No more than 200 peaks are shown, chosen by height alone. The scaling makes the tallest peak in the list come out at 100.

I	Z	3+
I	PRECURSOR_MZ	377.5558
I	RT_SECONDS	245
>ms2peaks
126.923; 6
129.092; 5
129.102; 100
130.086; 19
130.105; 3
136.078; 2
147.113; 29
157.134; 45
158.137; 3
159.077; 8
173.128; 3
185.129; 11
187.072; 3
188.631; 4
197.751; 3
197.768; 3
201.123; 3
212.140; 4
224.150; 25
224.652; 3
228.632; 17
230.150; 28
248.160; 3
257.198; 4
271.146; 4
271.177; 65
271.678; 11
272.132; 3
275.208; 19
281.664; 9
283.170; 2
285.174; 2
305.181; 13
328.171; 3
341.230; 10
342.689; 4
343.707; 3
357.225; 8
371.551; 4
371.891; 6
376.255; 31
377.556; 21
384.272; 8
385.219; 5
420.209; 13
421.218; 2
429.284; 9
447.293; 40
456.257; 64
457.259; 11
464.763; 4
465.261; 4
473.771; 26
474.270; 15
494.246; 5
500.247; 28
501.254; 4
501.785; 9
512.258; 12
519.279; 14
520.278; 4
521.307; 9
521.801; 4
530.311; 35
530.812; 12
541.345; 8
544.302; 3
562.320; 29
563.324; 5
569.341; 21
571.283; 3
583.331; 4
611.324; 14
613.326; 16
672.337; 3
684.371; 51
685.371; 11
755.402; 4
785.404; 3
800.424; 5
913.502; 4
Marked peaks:
147.113 y1
275.208 y2
188.631 y3(2+)
447.293 y4
224.150 y4(2+)
562.320 y5
281.664 y5(2+)
569.341 b5
285.174 b5(2+)
684.371 b6
342.689 b6(2+)
755.402 b7
129.102 y1-18
130.086 y1-17
257.198 y2-18
429.284 y4-18
201.123 a2
541.345 a5
371.551 precursor-18(3+)
377.556 precursor(3+)
341.230 internal LRA
456.257 internal LRAD
130.105 y1-18 M+1
224.652 y4(2+) M+1
457.259 internal LRAD M+1
563.324 y5 M+1
685.371 b6 M+1
Proposed peptide: VELRADATKK
Conf.: tentative
Lower-ranked matches: VERLADATKK, tentative
The order of two neighbouring residues is in doubt.
Probably mixed in: NRGPSVVDGTK [z=3] - y2 248.160, y3 305.181, b3 328.171, y4 420.209, b5 512.258, y5 519.279, b6 611.324

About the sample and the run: Peptides were produced with trypsin as the protease. Fragmentation was carried out by HCD.